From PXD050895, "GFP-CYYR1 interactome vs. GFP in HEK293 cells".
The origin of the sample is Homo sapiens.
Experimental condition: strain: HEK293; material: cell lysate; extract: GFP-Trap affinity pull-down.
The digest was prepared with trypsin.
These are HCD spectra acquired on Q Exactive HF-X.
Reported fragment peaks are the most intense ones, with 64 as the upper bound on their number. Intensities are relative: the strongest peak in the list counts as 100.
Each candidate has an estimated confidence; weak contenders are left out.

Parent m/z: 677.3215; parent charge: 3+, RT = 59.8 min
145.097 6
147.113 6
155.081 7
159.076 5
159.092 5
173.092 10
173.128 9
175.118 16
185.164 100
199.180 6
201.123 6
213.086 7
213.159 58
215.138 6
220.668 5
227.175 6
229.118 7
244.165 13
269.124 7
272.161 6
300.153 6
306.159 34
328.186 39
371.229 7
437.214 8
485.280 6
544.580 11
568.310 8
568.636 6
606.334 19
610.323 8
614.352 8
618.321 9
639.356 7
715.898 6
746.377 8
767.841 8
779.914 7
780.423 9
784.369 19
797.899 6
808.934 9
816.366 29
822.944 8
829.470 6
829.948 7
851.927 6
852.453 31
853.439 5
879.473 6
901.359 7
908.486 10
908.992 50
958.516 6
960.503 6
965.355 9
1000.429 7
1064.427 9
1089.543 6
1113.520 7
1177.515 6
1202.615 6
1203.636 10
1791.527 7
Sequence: VLDAPGGGSVLVM[+15.9949]EHMDMR
Confidence in the match: 60%
Other contenders: VLDAPGGGSVLVMEHM[+15.9949]DMR (35%)
Positional isomers that this scan does not fully resolve.
Source protein: Ketosamine-3-kinase (FN3KRP, Q9HA64)
Organism: Homo sapiens
Peak labels under the best match:
145.097 6 none
147.113 6 none
155.081 7 int. PG
159.076 5 none
159.092 5 none
173.092 10 none
173.128 9 none
175.118 16 y1
185.164 100 a2
199.180 6 none
201.123 6 int. LD-28
213.086 7 none
213.159 58 b2
215.138 6 none
220.668 5 none
227.175 6 none
229.118 7 int. LD
244.165 13 none
269.124 7 int. PGGG
272.161 6 none
300.153 6 int. LDA
306.159 34 y2
328.186 39 b3
371.229 7 none
437.214 8 none
485.280 6 none
544.580 11 none
568.310 8 none
568.636 6 none
606.334 19 none
610.323 8 b7
614.352 8 none
618.321 9 none
639.356 7 none
715.898 6 none
746.377 8 none
767.841 8 y14(2+)
779.914 7 none
780.423 9 none
784.369 19 y15-64(2+)
797.899 6 none
808.934 9 none
816.366 29 y15(2+)
822.944 8 none
829.470 6 none
829.948 7 none
851.927 6 none
852.453 31 none
853.439 5 b10
879.473 6 none
901.359 7 y7-64
908.486 10 none
908.992 50 none
958.516 6 none
960.503 6 none
965.355 9 y7
1000.429 7 y8-64
1064.427 9 y8
1089.543 6 none
1113.520 7 y9-64
1177.515 6 y9
1202.615 6 none
1203.636 10 none
1791.527 7 none